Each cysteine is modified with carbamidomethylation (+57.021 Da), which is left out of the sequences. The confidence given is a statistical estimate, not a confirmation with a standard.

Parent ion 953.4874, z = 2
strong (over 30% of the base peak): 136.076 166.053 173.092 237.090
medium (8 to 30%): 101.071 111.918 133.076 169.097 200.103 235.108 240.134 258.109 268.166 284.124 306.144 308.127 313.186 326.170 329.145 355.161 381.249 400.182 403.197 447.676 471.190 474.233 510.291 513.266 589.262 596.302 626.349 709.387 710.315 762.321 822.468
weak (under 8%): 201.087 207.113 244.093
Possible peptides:
- IAQEALTLLQDPAAYAAM[Oxidation]	90%
Molecular formula: C84H136N20O28S
Explained intensity: 84%
Bond coverage: 8 of 17
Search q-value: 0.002
Protein match: UDP-N-acetylglucosamine 2-epimerase (non-hydrolyzing) (Synpcc7942_0552, Q31QT5)
Protein positions: 328-345
Measured neutral mass: 1904.960 Da
Peptide ends: one end was not made by the enzyme
Peak assignments:
166.05 → y1 +M[Oxidation]
237.09 → y2 +A
308.13 → y3 +A
471.19 → y4 +Y
710.32 → y7 +PAA
313.19 → b3 +IAQ
513.27 → b5 +EA
626.35 → b6 +L
173.09 → y2-CH4SO
709.39 → b7-H2O
822.47 → b8-H2O
169.10 → int. PA
200.10 → int. AQ
201.09 → int. EA
207.11 → int. AY-CO
235.11 → int. AY
240.13 → int. PAA
244.09 → int. QD
258.11 → int. QE
284.12 → int. DPA
306.14 → int. AAY
329.15 → int. AQE
355.16 → int. DPAA
400.18 → int. AQEA
403.20 → int. PAAY
474.23 → int. PAAYA
101.07 → immonium Q
136.08 → immonium Y

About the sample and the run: Species of origin: Synechococcus elongatus PCC 7942 = FACHB-805. Sample conditions: strain: PCC 7942; material: isolated thylakoid membranes; genotype: wild type; medium: BG11; treatment: growth light (40 µmol photons m-2 s-1); time: 14 days. The proteins underwent trypsin digestion. Data were collected on Q Exactive.